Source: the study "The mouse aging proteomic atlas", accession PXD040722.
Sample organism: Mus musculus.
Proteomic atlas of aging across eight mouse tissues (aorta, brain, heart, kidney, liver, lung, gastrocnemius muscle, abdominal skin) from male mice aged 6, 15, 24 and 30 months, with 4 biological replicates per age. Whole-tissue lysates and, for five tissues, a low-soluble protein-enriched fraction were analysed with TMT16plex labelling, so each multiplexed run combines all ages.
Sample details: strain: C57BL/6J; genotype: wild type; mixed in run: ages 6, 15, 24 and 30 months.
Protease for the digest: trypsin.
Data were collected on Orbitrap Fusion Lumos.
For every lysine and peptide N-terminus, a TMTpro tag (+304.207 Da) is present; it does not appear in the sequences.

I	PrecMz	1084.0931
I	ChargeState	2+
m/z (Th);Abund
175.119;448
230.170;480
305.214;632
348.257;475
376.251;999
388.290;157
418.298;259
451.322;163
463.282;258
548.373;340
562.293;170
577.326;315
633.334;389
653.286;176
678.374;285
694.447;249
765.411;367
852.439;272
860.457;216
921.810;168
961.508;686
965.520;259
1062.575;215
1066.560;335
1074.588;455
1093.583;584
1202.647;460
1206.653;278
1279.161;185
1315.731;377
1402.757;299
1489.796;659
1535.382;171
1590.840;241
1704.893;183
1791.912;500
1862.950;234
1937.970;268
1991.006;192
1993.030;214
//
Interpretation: ASNTSSLQITNIANATTR
Estimated confidence: 0.90
Modified residues: only the fixed ones
Molecular formula: C83[13C]7H156N26[15N]2O33
Calculated mass: 2166.1565 Da
Share of listed intensity explained: 74%
Cleavages seen: 13 of 17
From protein: Hydroxyacyl-coenzyme A dehydrogenase, mitochondrial (Hadh, Q61425)
Location: 145-162
Organism: Mus musculus
Peptide ends: one end was not made by the enzyme
Order taken from the database: N11-I12, N14-T17
Fragment annotation: 175.119 (y1+); 562.293 (y5+); 633.334 (y6+); 860.457 (y8+); 961.508 (y9+); 1074.588 (y10+); 1202.647 (y11+); 1315.731 (y12+); 1402.757 (y13+); 1489.796 (y14+); 1590.840 (y15+); 1704.893 (y16+); 1791.912 (y17+); 376.251 (b1+); 463.282 (b2+); 577.326 (b3+); 678.374 (b4+); 765.411 (b5+); 852.439 (b6+); 965.520 (b7+); 1093.583 (b8+); 1206.653 (b9+); 1993.030 (b17+); 348.257 (a1+); 305.214 (whole tag)